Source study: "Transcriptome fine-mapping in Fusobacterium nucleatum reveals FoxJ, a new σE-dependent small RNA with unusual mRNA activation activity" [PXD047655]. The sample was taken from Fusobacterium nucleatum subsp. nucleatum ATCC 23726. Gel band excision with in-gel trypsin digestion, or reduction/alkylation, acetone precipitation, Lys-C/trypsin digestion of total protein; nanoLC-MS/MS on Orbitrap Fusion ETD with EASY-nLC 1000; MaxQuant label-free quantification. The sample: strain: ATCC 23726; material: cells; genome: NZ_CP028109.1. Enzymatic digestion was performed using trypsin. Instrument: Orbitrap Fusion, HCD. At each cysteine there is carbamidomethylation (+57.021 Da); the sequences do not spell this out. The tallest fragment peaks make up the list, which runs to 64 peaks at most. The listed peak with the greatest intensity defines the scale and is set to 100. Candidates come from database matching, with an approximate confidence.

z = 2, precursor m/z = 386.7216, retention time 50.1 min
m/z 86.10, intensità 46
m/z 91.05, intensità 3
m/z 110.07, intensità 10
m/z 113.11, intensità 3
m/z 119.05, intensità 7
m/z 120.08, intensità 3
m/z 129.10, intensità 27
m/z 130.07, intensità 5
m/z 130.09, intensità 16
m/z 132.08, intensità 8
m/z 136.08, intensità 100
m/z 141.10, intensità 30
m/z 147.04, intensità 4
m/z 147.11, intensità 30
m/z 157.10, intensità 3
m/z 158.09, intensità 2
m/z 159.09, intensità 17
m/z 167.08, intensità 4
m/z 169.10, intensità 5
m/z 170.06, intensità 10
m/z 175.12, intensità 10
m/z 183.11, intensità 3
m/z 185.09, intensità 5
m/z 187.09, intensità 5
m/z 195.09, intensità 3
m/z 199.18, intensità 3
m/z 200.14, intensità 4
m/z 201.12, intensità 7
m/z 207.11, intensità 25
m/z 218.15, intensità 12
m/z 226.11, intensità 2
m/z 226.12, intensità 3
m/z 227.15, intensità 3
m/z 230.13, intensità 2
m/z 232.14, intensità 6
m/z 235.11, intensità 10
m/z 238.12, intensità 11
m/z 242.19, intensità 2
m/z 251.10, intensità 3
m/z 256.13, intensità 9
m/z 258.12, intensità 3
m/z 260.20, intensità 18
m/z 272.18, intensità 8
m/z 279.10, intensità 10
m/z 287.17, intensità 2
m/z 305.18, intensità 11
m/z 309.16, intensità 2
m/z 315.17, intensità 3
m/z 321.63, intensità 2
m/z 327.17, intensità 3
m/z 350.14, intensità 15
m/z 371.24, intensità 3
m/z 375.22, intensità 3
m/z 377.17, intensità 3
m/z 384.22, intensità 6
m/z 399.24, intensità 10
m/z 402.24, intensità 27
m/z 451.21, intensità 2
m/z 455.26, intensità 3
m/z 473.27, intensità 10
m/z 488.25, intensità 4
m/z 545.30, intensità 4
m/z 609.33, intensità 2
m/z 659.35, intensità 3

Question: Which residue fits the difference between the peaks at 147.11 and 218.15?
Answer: Observed 71.04, residue mass 71.04, matched to alanine (A).

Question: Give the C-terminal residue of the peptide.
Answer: Residue: lysine (K).

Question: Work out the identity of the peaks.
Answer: 147.11 (y1) | 218.15 (y2) | 305.18 (y3) | 402.24 (y4) | 473.27 (y5) | 659.35 (y6) | 129.10 (y1-H2O) | 130.09 (y1-NH3) | 200.14 (y2-H2O) | 201.12 (y2-NH3) | 287.17 (y3-H2O) | 384.22 (y4-H2O) | 455.26 (y5-H2O) | 272.18 (a2) | 238.12 (APS-H2O internal) | 256.13 (APS internal) | 327.17 (APSA internal) | 86.10 (imm L/I) | 159.09 (imm W)

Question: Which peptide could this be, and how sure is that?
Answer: IWAPSAK - confident, 99%

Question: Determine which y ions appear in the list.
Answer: y1, y2, y3, y4, y5 and y6.

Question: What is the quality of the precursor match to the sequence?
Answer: With a calculated m/z of 386.7212, the error comes to +0.9 ppm.